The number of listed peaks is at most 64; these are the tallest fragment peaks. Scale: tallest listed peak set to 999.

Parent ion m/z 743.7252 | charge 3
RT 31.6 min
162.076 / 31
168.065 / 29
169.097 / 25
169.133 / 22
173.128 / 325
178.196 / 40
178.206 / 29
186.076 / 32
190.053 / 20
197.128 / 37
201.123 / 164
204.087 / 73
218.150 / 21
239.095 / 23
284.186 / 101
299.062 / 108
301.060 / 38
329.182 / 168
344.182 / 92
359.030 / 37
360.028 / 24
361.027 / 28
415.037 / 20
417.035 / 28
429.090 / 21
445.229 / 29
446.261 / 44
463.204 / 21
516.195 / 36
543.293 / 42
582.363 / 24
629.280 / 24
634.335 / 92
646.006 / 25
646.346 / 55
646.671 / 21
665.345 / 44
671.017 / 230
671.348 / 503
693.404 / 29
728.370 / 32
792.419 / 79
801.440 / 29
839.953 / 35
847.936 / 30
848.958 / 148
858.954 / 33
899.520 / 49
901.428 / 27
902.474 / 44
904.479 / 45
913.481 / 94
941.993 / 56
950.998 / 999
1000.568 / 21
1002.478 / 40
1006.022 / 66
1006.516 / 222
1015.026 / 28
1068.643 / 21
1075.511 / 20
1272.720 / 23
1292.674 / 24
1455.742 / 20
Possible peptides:
- SIQPSDTDLGSKTPKEVKIEG - 99%
Mods: none
Calculated mass: 2228.1536 Da
Backbone bonds with an ion: 10 of 20
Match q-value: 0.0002
Neutral mass: 2228.154 Da
Fragment matches:
950.998	y18²⁺
173.128	a2
1006.516	y19-NH3²⁺
329.182	b3
201.123	b2
634.335	y18³⁺
1006.022	y19-H2O²⁺
941.993	y18-H2O²⁺
899.520	y8
902.474	y17²⁺
446.261	y4
516.195	int. PSDTD
858.954	y16²⁺
693.404	y13²⁺
801.440	y15²⁺
1015.026	y19²⁺
629.280	int. PSDTDL
582.363	int. PKEVK
1272.720	y12
1000.568	y9

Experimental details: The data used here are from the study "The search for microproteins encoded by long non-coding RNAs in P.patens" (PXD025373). The biological material was derived from Physcomitrium patens. Conditions of this sample: material: gametophore; extract: endogenous peptides. No protease was used to prepare these peptides. Setup: Q Exactive HF, HCD.